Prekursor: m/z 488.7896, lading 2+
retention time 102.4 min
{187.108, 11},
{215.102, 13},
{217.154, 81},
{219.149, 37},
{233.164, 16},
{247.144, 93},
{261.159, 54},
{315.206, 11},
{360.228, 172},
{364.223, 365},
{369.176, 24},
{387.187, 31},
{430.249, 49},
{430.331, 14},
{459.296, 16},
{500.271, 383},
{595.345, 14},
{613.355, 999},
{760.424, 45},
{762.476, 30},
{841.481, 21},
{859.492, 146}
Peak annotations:
ion	m/z
y2	217.15
y3	364.22
y7	762.48
b2	215.10
b4	387.19
b5	500.27
b6	613.36
b7	760.42
b8	859.49
y4-H2O	459.30
b4-H2O	369.18
b6-H2O	595.35
b8-H2O	841.48
a2	187.11
int. FV-CO	219.15
int. IF-CO	233.16
int. FV	247.14
int. IF	261.16
int. IFV	360.23
Rank 1: DVTAIIFVV
Confidence: 0.99
Not ruled out: -
PTMs: none
Formula: C47H77N9O13
Error: +0.6 ppm
Bonds covered: 6 of 8
From protein: Guanine nucleotide-binding protein G(s) subunit alpha isoforms short (GNAS, P63092)
Position in protein: 240-248
Observed mass: 975.565 Da
Order not fixed by the main ion series: D1-V2, T3-A4

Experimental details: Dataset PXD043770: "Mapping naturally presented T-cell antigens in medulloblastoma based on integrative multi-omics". Material from Homo sapiens was analysed. Sample details: material: brain tumor tissue; clinical group: medulloblastoma; extract: HLA class I immunoprecipitation (W6/32). Prep note: protease digestion skipped. Instrument and fragmentation method: Orbitrap Fusion Lumos, CID.